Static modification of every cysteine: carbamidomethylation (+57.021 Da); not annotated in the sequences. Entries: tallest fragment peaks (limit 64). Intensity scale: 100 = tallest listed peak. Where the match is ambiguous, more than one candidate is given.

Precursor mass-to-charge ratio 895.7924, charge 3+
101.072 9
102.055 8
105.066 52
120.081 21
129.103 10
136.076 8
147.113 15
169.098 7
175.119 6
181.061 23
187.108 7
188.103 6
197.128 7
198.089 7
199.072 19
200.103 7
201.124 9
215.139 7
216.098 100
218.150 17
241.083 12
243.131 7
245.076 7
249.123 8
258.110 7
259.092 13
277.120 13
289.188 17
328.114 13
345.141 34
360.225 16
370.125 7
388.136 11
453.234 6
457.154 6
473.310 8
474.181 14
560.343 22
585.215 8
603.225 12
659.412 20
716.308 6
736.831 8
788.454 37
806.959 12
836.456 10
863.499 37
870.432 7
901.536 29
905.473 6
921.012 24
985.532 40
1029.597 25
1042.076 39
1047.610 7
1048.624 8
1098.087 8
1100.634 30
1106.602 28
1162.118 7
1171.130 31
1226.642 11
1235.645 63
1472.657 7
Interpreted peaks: 101.072 = imm. Q, 102.055 = imm. E, 129.103 = y1-H2O, 147.113 = y1, 169.098 = int. VS-H2O, 187.108 = int. VS, 188.103 = a2, 198.089 = b2-H2O, 199.072 = b2-NH3, 200.103 = int. AQ, 201.124 = y2-NH3, 216.098 = b2, 218.150 = y2, 241.083 = int. EE-H2O, 245.076 = int. ED, 258.110 = int. QE, 259.092 = int. EE, 289.188 = y3, 328.114 = b3-NH3, 345.141 = b3, 360.225 = y4, 370.125 = int. EEE-H2O, 388.136 = int. EEE, 457.154 = b4-NH3, 473.310 = y5, 474.181 = b4, 560.343 = y6, 585.215 = b5-H2O, 603.225 = b5, 659.412 = y7, 716.308 = b6, 736.831 = b12^2, 788.454 = y8, 806.959 = y15^2, 863.499 = y16^2, 901.536 = y9, 921.012 = y17^2, 985.532 = y18^2, 1029.597 = y10, 1042.076 = y19^2, 1098.087 = y20-NH3^2, 1100.634 = y11, 1106.602 = y20^2, 1162.118 = y21-H2O^2, 1171.130 = y21^2, 1226.642 = y22-H2O^2, 1235.645 = y22^2, 1472.657 = b12
What it could be:
  SQEEELEDLRDQIAQLEVSLAAAK (prob. 99%)
Elemental formula: C113H189N31O44; Monoisotopic mass: 2684.3505 Da; Precursor error: +1.8 ppm; Intensity explained: 82%; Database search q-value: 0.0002; From protein: Lamin-B1 (LMNB1, P14731); Protein positions: 157-180; Protein's organism: Gallus gallus

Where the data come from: The sample: organism: Gallus gallus; fraction: high-pH fraction 7. Proteolysis was carried out with trypsin. These are HCD spectra acquired on Q Exactive.